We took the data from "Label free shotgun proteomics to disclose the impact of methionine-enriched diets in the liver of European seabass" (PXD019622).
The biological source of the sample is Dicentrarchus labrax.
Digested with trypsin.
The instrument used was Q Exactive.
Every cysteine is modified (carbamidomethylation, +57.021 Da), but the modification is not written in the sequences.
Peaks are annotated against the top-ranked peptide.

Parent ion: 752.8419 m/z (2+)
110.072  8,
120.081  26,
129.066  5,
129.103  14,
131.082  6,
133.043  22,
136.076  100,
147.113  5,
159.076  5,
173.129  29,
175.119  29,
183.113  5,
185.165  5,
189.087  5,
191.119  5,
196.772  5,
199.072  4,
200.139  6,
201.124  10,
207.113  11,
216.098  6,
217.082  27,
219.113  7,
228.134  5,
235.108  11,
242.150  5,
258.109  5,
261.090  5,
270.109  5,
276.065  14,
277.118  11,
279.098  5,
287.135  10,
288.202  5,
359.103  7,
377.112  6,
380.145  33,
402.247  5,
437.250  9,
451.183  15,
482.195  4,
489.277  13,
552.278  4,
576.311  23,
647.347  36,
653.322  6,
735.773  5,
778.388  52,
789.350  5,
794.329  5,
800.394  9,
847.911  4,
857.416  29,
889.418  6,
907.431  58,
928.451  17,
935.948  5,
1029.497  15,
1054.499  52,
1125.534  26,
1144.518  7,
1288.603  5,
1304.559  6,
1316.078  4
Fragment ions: 120.081 -> imm F | 131.082 -> internal AS-CO | 136.076 -> imm Y | 159.076 -> internal AS | 175.119 -> y1 | 189.087 -> a2 | 191.119 -> internal AF-CO | 199.072 -> b2-H2O | 200.139 -> internal NI-CO | 207.113 -> internal YA-CO | 217.082 -> b2 | 219.113 -> internal AF | 228.134 -> internal NI | 235.108 -> internal YA | 261.090 -> internal EM | 277.118 -> internal FE | 279.098 -> internal DY | 288.202 -> y2 | 380.145 -> b3 | 402.247 -> y3 | 451.183 -> b4 | 489.277 -> y4 | 576.311 -> y5 | 647.347 -> y6 | 778.388 -> y7 | 889.418 -> y8-H2O | 907.431 -> y8 | 1054.499 -> y9 | 1125.534 -> y10 | 1288.603 -> y11
Plausible peptides:
- TDYAFEMASSNIR, probability 99%
Elemental formula: C64H97N17O23S | Precursor mass error: +1.9 ppm | Bonds covered: 11 of 12 | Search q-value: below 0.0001 | Protein: Hydroxyacid-oxoacid transhydrogenase, mitochondrial (adhfe1, A0A8P4GFW0) | Taxon: Dicentrarchus labrax | Measured neutral mass: 1503.669 Da